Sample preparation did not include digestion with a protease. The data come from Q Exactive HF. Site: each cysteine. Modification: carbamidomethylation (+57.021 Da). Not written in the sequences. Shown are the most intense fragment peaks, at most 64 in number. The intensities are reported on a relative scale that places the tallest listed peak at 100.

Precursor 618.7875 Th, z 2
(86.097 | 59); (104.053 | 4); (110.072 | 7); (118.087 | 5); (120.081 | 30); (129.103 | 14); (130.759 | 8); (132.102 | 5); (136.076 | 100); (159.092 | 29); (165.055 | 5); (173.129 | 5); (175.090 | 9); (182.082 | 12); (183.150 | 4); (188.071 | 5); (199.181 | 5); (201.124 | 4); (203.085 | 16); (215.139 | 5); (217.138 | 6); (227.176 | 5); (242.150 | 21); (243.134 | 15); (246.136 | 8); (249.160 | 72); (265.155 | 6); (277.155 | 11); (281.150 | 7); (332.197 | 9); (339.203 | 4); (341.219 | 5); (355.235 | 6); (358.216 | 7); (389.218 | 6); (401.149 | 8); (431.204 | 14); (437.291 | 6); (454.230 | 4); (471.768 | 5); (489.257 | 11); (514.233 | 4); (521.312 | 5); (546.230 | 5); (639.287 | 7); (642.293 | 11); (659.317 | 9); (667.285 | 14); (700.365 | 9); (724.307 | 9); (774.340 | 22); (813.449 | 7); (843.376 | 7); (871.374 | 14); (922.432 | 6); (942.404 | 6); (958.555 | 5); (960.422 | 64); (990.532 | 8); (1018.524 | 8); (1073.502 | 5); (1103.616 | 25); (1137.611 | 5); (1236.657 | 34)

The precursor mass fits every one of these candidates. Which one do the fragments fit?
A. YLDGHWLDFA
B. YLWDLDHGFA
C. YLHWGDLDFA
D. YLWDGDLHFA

B, that is, YLWDLDHGFA. Per candidate, the matched b and y ions number 3 for A, 7 for B, 3 for C and 5 for D.

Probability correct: 0.99
Peak assignments: 86.097 -> imm(L/I); 110.072 -> imm(H); 120.081 -> imm(F); 136.076 -> imm(Y); 159.092 -> imm(W); 249.160 -> a_2; 277.155 -> b_2; 431.204 -> y_4; 546.230 -> y_5; 659.317 -> y_6; 774.340 -> y_7; 942.404 -> y_8-H2O; 960.422 -> y_8; 1073.502 -> y_9